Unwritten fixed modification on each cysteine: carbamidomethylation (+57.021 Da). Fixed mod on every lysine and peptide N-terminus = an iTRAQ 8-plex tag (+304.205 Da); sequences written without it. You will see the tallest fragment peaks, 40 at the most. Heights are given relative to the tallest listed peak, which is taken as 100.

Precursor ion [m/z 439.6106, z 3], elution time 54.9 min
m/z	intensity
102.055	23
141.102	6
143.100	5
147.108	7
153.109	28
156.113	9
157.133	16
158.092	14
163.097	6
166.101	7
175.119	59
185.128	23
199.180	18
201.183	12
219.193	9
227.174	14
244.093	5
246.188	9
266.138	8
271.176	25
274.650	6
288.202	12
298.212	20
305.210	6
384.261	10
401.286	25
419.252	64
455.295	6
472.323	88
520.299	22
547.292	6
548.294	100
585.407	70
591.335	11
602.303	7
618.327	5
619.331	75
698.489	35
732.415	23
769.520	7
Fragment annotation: b2 at 548.294, y4 at 472.323, b3 at 619.331, y5 at 585.407, b1 at 419.252, y1 at 175.119, y6 at 698.489, y2-NH3 at 271.176, y3 at 401.286, b4 at 732.415, imm(E) at 102.055, internal AL at 185.128, a2 at 520.299, internal ALI at 298.212, internal LI-CO at 199.180, internal AL-CO at 157.133, y1-NH3 at 158.092, internal LI at 227.174, y2 at 288.202, a3 at 591.335, y3-NH3 at 384.261, b3-NH3 at 602.303, y7 at 769.520, intact tag at 305.210, y4-NH3 at 455.295
Peptide candidates:
#1 NEALIALLR (prob. 99%)
Chemical formula: C52[13C]7H105N16[15N]O16
Monoisotopic mass: 1315.8130 Da
Share of listed intensity explained: 86%
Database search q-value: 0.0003

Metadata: The proteins underwent trypsin digestion. Mass spectrometer: Q Exactive.